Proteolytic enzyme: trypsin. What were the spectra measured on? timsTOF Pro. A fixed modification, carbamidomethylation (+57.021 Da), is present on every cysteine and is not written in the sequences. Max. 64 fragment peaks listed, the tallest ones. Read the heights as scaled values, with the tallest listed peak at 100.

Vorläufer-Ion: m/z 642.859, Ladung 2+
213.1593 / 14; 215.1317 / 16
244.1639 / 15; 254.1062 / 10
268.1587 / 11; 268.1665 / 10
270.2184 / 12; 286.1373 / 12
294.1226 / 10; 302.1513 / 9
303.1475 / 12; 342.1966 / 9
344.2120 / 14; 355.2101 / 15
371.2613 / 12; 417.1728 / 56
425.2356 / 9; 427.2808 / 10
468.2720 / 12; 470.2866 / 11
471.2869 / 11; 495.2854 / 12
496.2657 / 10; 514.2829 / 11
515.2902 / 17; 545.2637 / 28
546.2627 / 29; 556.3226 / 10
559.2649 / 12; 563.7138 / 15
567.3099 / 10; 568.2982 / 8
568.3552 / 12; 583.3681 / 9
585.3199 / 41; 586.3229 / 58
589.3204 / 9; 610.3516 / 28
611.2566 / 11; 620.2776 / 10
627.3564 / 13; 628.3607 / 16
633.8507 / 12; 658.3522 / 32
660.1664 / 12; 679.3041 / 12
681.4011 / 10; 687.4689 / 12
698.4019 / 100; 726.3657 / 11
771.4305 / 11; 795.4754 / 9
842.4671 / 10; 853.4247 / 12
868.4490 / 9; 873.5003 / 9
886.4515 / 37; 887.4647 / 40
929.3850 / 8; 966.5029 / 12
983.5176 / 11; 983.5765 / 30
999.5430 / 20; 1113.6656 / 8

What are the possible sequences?
ATILDIIKDPW (99%)

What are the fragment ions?
268.1665 is b3-18, 302.1513 is y2, 342.1966 is internal-ILD, 417.1728 is y3, 496.2657 is b5-18, 514.2829 is b5, 545.2637 is y4, 627.3564 is b6, 633.8507 is p-18^2+, 658.3522 is y5, 771.4305 is y6, 868.4490 is y7-18, 886.4515 is y7, 983.5765 is b9, 999.5430 is y8

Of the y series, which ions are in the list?
y2, y3, y4, y5, y6, y7 and y8.